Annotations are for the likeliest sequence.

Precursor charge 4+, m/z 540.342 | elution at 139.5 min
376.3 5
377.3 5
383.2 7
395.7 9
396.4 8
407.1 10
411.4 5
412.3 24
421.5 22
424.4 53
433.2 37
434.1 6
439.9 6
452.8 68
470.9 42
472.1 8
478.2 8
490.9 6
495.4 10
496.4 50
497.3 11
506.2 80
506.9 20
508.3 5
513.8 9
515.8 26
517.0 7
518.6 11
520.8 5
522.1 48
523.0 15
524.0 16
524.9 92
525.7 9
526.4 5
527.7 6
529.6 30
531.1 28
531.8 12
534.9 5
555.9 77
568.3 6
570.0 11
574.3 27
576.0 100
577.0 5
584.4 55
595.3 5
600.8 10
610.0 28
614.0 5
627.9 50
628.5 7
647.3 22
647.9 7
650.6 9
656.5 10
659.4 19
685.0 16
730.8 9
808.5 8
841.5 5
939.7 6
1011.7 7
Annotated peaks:
376.3	y1 +K[TMT6plex]
433.2	y2 +G
452.8	y5^2+ +GGK[TMT6plex]
496.4	y6^2+ +S
574.3	y8^2+ +VG
610.0	y9^2+ +A
407.1	y9^3+
659.4	y10^2+ +V
841.5	b6
1011.7	b8 +VA
506.2	b8^2+
555.9	b9^2+ +V
584.4	b10^2+ +G
627.9	b11^2+ +S
656.5	b12^2+ +G
685.0	b13^2+ +G
424.4	y4^2+ or b2-18
434.1	y2 M+1
Sequence: [TMT6plex]-VLQATVVAVGSGGK[TMT6plex]GK[TMT6plex]
Assignment confidence: 99%
Modified residues: a TMT 6/10/11-plex tag on the N-terminus, a TMT 6/10/11-plex tag on K14 and a TMT 6/10/11-plex tag on K16
Chemical formula: C88[13C]12H175N22[15N]3O26
Species: Rattus norvegicus

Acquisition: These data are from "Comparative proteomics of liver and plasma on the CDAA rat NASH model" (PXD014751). The sample was sourced from Rattus norvegicus. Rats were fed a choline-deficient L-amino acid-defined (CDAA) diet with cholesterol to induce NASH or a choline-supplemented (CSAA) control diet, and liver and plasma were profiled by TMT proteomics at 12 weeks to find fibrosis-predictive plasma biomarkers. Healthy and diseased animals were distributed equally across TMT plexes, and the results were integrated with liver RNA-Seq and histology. Recorded for this sample: strain: Han Wistar (RjHan:WI); time: 12 weeks on diet; diet: CDAA and CSAA animals mixed in one TMT plex. Protein digestion was performed with trypsin. The mass spectrometer used was Orbitrap Fusion Lumos, with CID as the fragmentation method. Fragment masses are of low resolution, good to about 0.5 m/z.